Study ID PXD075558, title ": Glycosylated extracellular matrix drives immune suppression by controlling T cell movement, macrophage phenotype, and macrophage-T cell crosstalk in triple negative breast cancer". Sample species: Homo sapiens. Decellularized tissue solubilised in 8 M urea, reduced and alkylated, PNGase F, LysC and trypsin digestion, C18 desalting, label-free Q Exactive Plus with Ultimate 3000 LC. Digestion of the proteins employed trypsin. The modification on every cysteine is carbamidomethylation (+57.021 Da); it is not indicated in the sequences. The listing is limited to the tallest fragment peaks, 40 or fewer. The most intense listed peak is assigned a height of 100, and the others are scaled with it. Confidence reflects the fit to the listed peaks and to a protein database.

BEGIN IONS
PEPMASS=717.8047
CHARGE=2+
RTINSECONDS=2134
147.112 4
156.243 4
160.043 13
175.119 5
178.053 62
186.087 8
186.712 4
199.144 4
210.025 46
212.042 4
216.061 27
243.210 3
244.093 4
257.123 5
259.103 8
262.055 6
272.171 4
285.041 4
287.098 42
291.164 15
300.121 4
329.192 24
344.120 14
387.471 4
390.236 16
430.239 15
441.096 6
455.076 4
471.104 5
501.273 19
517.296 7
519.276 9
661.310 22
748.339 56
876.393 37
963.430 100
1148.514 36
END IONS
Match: [Carbamyl]-GDAGQSQSCATGPR (0.90)
Modified residues: carbamylation on the N-terminus | Calculated monoisotopic mass: 1433.5954 Da | Precursor mass error: -0.4 ppm | Explained intensity: 65% | Taxon: Homo sapiens | Neutral mass: 1433.595 Da | Order not shown by the fragments: G1-D2
Explained peaks:
y1: 175.12
int. GQ: 186.09
b2: 216.06
int. DAG: 244.09
int. AGQ: 257.12
a3: 259.10
y2: 272.17
b3: 287.10
y3: 329.19
b4: 344.12
y4: 430.24
y5: 501.27
y6: 661.31
y7: 748.34
y8: 876.39
y9: 963.43
y11: 1148.51